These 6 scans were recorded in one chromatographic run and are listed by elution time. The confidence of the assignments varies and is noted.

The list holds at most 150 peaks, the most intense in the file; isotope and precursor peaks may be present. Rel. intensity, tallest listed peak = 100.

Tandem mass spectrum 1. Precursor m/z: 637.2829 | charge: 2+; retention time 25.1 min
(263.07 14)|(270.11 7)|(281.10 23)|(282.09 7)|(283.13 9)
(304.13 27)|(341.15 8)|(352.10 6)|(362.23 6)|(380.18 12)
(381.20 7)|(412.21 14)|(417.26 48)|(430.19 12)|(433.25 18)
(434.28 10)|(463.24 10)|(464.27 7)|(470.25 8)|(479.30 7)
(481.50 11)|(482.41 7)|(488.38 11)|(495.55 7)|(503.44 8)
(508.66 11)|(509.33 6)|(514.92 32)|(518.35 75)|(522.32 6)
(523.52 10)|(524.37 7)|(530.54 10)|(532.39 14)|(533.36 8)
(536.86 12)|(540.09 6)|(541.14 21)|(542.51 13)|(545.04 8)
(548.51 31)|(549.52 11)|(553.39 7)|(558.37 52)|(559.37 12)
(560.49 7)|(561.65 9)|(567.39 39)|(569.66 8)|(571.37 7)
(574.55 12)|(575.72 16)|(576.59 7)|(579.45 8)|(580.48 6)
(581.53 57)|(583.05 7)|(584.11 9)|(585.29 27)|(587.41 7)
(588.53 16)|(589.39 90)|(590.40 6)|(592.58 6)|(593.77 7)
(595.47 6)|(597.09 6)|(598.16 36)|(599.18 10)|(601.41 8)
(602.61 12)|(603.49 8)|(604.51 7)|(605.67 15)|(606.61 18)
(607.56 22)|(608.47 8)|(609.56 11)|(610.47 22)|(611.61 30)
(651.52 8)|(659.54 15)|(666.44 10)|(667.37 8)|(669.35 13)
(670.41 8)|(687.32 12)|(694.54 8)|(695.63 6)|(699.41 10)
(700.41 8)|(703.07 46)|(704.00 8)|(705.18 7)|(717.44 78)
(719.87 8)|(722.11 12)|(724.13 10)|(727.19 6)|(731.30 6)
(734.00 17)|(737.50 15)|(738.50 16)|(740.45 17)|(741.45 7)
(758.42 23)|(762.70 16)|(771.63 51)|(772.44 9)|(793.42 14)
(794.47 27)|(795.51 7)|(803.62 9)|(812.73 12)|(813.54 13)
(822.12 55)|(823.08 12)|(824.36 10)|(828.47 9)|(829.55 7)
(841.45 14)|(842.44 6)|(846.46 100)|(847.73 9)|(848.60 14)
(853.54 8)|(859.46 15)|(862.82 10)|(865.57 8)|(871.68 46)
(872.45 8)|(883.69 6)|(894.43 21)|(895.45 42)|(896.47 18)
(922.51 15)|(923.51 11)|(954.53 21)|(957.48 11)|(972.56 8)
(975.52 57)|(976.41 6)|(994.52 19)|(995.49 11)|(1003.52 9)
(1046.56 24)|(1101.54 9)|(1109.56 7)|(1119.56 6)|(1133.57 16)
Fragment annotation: nothing assigned
Proposed sequence: unknown

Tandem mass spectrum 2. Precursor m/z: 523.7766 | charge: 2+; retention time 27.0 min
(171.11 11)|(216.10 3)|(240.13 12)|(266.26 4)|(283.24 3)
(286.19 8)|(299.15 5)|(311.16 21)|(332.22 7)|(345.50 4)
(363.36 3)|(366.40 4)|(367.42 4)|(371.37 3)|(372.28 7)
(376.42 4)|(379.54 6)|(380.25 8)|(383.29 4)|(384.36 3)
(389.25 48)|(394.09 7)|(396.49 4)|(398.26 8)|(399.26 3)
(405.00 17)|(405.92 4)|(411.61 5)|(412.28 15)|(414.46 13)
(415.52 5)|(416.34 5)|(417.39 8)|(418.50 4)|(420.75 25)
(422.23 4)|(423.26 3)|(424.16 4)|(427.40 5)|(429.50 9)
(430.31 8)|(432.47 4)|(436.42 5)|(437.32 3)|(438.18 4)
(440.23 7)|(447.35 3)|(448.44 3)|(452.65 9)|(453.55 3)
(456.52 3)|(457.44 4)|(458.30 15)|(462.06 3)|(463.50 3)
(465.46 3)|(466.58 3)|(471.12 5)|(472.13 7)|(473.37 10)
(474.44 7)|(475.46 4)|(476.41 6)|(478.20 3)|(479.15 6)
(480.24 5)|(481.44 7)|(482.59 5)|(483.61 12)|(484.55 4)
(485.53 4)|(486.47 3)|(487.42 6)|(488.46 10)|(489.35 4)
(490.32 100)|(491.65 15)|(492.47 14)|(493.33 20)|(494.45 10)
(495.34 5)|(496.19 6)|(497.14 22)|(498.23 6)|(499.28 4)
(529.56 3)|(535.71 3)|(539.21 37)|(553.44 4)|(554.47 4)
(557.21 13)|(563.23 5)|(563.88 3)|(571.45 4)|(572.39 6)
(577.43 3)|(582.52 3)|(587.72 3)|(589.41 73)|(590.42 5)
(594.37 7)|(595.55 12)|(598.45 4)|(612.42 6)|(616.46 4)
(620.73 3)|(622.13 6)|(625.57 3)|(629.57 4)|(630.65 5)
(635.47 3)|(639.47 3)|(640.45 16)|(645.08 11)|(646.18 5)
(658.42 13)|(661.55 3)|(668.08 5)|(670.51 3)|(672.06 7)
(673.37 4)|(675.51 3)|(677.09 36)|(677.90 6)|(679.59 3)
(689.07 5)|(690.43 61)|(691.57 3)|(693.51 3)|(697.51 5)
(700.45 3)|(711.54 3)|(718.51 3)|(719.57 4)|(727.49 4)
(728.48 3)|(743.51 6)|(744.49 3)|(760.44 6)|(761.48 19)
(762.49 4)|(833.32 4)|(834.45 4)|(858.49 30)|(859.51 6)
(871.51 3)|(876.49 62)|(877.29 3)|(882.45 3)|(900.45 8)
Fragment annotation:
  332.22 y_3
  389.25 y_4
  490.32 y_5
  589.41 y_6
  690.43 y_7
  761.48 y_8
  876.49 y_9
  171.11 b_2
  286.19 b_3
  458.30 b_5
  557.21 b_6
  658.42 b_7
  900.45 b_10
  858.49 y_9-H2O
  440.23 b_5-H2O
  640.45 b_7-H2O
  882.45 b_10-H2O
  590.42 y_6 isotope
  691.57 y_7 isotope
  762.49 y_8 isotope
Proposed sequence: GLS(+27.99)ATVTGGQK
Confidence: highly likely

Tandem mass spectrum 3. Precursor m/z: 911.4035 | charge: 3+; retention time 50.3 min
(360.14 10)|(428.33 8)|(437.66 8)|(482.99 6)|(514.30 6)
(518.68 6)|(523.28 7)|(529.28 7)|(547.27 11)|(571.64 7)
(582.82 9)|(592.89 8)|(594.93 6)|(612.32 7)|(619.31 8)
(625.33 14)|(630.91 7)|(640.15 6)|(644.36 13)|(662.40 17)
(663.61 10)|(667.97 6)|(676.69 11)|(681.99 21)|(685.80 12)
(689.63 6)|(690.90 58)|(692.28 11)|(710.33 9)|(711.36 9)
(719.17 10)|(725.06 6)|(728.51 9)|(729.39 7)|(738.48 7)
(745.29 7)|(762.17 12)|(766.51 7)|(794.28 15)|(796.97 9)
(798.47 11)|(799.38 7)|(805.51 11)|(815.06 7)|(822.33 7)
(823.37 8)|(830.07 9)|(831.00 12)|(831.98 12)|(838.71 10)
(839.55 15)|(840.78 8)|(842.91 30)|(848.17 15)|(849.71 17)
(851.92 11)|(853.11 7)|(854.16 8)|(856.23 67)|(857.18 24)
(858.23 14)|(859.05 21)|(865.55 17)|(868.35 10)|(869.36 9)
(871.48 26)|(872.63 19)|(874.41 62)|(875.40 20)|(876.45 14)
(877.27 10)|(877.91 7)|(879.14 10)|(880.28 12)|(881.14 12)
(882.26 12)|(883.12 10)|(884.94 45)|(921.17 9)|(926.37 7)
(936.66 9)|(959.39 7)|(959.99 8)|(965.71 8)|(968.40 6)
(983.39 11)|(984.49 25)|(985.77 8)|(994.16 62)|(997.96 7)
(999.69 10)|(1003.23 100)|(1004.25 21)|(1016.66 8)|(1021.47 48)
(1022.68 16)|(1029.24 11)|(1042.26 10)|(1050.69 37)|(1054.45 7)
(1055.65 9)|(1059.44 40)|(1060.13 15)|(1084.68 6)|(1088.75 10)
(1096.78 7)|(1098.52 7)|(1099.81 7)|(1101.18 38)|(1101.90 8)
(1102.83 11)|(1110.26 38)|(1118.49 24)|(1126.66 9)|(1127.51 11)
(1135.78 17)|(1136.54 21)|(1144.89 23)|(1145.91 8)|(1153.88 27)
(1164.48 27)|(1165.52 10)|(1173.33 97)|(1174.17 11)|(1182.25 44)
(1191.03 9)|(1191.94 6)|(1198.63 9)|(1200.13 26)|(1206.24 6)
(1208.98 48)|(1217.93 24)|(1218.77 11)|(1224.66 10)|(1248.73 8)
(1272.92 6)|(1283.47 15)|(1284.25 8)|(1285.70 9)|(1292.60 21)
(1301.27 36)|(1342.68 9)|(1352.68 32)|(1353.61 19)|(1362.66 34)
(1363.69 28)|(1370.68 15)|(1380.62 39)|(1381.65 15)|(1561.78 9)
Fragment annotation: nothing assigned
Proposed sequence: none found

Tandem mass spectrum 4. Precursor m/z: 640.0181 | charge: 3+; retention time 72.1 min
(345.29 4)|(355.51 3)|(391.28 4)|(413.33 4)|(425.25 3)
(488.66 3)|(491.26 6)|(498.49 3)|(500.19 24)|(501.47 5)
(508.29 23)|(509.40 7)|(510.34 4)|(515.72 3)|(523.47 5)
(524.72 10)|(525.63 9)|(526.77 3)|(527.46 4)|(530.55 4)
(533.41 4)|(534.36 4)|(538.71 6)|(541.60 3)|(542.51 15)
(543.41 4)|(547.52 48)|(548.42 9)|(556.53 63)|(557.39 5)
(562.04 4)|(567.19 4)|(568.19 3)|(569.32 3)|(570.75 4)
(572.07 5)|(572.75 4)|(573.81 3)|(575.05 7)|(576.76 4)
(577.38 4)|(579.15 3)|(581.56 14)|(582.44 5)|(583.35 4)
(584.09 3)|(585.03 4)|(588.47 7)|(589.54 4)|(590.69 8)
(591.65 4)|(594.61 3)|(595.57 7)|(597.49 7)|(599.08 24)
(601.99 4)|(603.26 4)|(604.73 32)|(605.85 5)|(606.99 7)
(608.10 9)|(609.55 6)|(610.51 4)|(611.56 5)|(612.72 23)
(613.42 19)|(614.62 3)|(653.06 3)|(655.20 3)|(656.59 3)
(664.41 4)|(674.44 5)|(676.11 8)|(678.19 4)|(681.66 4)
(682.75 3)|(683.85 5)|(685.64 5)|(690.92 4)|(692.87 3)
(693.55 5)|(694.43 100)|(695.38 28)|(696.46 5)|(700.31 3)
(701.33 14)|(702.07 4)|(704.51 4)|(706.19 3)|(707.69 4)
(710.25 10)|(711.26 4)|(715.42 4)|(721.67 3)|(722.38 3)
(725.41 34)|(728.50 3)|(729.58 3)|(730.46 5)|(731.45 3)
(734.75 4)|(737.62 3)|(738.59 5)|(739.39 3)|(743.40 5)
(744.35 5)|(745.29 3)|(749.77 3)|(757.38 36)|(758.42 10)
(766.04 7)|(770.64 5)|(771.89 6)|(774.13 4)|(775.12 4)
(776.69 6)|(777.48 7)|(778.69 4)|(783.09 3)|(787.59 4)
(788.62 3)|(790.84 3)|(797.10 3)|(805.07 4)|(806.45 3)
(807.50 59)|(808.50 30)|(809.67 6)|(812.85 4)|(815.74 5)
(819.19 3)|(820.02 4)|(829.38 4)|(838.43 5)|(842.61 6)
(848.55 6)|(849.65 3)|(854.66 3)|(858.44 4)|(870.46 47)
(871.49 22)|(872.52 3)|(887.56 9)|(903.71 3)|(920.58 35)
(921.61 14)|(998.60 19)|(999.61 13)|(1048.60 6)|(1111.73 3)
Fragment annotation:
  345.29 y_3
  508.29 y_4
  694.43 y_6
  807.50 y_7
  920.58 y_8
  524.72 y_9++
  581.56 y_10++
  710.25 y_12++
  757.38 b_6
  870.46 b_7
  998.60 b_8
  1111.73 b_9
  556.53 b_9++
  612.72 b_10++
  547.52 b_9-H2O++
  500.19 b_4 or b_8++
  509.40 y_4 isotope
  695.38 y_6 isotope
  758.42 b_6 isotope
  808.50 y_7 isotope
  871.49 b_7 isotope
  921.61 y_8 isotope
  999.61 b_8 isotope
Proposed sequence: S(+27.99)RLDQELKLIGEYGLR
Confidence: about even
Lower-ranked matches: (+27.99)-SRLDQELKLIGEYGLR - less likely

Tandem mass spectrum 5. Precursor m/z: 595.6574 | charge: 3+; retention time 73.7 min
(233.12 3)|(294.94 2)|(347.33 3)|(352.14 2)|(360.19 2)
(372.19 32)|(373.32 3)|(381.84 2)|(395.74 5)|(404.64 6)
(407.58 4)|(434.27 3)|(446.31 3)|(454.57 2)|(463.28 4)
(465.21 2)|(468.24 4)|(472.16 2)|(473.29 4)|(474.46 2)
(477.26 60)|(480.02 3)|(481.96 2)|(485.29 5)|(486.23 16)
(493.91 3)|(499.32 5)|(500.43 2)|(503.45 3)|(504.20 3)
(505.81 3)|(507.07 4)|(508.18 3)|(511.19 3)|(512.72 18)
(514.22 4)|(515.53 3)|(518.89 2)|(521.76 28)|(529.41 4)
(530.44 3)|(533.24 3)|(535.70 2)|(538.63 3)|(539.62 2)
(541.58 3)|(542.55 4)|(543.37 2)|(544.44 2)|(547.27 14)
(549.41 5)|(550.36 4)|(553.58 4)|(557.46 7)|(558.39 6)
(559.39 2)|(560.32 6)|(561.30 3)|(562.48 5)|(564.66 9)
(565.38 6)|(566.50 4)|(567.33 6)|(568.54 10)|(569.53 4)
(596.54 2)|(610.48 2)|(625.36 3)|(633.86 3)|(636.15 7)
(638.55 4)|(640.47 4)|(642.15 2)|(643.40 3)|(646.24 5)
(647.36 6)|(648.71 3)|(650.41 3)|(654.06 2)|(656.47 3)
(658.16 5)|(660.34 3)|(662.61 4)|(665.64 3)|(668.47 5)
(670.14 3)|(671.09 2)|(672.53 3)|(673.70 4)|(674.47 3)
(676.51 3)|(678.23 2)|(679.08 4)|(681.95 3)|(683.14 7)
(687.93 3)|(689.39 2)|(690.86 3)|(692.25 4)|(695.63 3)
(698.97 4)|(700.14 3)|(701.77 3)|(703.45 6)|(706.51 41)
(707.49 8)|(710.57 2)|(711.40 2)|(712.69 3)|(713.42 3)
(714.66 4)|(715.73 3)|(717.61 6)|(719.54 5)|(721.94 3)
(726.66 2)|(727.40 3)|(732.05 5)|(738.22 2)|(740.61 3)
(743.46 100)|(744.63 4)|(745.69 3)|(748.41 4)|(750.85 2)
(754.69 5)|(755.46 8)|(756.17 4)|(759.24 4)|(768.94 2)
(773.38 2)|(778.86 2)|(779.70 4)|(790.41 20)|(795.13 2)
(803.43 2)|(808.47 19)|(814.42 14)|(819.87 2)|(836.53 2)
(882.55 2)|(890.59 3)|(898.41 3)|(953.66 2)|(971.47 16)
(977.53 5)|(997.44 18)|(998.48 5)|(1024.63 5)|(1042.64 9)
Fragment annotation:
  434.27 y_4
  547.27 y_5
  743.46 y_7
  372.19 y_7++
  814.42 y_8
  977.53 y_9
  808.47 b_7
  971.47 b_8
  486.23 b_8++
  1042.64 b_9
  521.76 b_9++
  755.46 b_14++
  790.41 b_7-H2O
  477.26 b_8-H2O++
  512.72 b_9-H2O++
  744.63 y_7 isotope
Proposed sequence: (+27.99)-IHFPLATYAPVISAEK
Confidence: highly likely

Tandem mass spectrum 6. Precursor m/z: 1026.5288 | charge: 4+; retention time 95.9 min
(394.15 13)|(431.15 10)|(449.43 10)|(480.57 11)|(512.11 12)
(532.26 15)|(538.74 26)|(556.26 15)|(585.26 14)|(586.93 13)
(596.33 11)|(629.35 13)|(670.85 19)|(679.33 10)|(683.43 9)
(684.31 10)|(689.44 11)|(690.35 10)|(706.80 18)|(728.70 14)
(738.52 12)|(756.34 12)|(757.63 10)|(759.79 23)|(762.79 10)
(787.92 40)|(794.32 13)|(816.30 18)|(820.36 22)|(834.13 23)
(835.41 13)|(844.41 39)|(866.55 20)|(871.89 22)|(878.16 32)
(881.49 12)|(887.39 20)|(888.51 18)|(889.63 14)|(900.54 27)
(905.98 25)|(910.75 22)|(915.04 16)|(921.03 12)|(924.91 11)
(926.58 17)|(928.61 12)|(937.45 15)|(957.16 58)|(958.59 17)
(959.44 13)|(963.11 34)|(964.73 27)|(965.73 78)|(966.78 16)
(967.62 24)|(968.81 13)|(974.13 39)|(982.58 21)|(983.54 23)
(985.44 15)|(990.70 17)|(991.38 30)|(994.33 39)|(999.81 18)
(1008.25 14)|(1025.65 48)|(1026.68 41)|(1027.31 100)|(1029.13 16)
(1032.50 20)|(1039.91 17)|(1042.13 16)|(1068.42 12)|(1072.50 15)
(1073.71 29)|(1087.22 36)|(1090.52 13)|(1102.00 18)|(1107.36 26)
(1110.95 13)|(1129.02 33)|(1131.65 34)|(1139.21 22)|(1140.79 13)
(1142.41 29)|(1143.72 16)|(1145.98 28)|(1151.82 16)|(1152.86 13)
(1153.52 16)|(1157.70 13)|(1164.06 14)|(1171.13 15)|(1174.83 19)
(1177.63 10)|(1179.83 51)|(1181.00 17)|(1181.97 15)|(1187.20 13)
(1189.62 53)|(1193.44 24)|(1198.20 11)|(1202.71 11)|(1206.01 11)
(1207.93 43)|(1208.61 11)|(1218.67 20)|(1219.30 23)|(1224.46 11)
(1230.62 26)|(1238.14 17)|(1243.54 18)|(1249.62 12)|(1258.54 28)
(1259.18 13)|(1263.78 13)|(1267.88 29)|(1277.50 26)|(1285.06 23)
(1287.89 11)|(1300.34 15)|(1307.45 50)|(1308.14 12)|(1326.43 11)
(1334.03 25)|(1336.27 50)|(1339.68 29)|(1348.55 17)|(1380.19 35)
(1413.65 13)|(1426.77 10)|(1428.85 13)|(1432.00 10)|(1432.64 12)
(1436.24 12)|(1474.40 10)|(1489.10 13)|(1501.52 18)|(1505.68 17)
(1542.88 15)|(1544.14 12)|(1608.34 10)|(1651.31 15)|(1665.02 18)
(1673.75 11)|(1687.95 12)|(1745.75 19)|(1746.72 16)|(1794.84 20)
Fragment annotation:
  1143.72 y_10
  1308.14 y_24++
  1608.34 y_30++
  1090.52 b_10
  967.62 b_18++
  1102.00 b_21++
  1651.31 b_31++
Proposed sequence: DLLMSTKVSDDILGSSDRPGS(+27.99)GVHVEVHDLLVDIKAEK
Confidence: less likely
Lower-ranked matches: DLLMSTKVSDDILGSS(+27.99)DRPGSGVHVEVHDLLVDIKAEK - less likely; DLLMSTKVSDDILGS(+27.99)SDRPGSGVHVEVHDLLVDIKAEK - less likely

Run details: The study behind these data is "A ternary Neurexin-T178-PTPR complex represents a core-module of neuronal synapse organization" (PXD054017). Species listed for the study: Mus musculus and Rattus norvegicus. Multi-epitope affinity purifications with many antibodies against synaptic proteins, using solubilized mouse brain membranes, were analysed by label-free MS to map trans-synaptic protein networks; IgG and target-knockout APs serve as negative controls. Knockdown of the tetraspanin T178B in cultured neurons tested its role in the Neurexin-T178-PTPR core module. Sample details: material: brain membrane fraction; treatment: affinity purification with anti-GBRG2; method: Orbitrap Elite, CID top10. The digesting enzyme was trypsin. Fragmentation type: CID. Expect fragment mass errors of up to 0.5 m/z.